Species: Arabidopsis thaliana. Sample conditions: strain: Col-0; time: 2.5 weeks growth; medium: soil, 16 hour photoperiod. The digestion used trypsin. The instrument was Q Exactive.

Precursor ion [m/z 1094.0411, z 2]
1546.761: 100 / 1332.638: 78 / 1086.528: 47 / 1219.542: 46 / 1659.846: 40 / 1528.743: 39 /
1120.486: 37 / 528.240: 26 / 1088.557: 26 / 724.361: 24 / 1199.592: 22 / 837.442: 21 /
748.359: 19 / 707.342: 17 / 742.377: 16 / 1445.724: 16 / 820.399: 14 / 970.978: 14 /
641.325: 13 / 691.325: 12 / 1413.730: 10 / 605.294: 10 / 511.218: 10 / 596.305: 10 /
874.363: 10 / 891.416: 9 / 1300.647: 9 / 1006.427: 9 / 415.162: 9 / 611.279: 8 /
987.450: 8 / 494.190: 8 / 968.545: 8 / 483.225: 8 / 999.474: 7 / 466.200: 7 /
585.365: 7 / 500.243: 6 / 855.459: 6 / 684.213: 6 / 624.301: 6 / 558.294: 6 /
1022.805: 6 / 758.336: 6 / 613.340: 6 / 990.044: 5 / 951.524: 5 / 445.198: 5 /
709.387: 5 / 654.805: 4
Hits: {"IGNNEITILVNDAEKNSDID": "90%"}
From protein: ATP synthase epsilon chain, chloroplastic (atpE, P09468) | Order not shown by the fragments: I1-E5, A13-E14, K15-D18, I19-D20
Labelled peaks: 691.33 y6; 891.42 y8; 1006.43 y9; 1120.49 y10; 1219.54 y11; 1332.64 y12; 1445.72 y13; 1546.76 y14; 1659.85 y15; 528.24 b5; 641.33 b6; 742.38 b7; 855.46 b8; 968.55 b9; 970.98 b18++; 874.36 y8-NH3; 1528.74 y14-H2O; 511.22 b5-NH3; 624.30 b6-NH3; 724.36 b7-H2O; 837.44 b8-H2O; 951.52 b9-NH3